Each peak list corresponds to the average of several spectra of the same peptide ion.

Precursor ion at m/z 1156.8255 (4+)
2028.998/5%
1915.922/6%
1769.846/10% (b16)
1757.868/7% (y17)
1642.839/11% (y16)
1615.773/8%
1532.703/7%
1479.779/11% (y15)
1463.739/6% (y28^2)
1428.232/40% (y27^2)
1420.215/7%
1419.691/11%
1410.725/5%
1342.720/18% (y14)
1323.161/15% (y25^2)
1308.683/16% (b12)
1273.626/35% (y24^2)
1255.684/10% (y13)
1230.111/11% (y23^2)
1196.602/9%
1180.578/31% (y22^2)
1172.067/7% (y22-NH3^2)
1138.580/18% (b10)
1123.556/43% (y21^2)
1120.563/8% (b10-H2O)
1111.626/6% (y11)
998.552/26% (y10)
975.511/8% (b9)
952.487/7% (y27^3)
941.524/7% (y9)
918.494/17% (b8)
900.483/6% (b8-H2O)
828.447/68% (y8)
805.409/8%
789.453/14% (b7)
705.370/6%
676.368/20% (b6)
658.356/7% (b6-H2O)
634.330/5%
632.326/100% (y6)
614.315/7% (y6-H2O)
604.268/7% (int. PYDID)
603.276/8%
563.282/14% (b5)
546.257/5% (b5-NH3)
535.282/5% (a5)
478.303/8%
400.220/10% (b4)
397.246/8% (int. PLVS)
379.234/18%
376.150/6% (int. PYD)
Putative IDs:
  LTGQYLLEGYGLTEC(cam)APLVSVNPYDIDYHSGSIGLPVPSTEAK: 99%
PTMs: carbamidomethylation on C15
Elemental formula: C208H319N49O68S
Theoretical neutral mass: 4623.2731 Da
Share of listed intensity explained: 85%
Bonds covered: 25 of 42
Protein match: Long-chain-fatty-acid--CoA ligase (fadD, P69451)

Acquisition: Sampled organism(s): Escherichia coli. Fragmentation was carried out by HCD.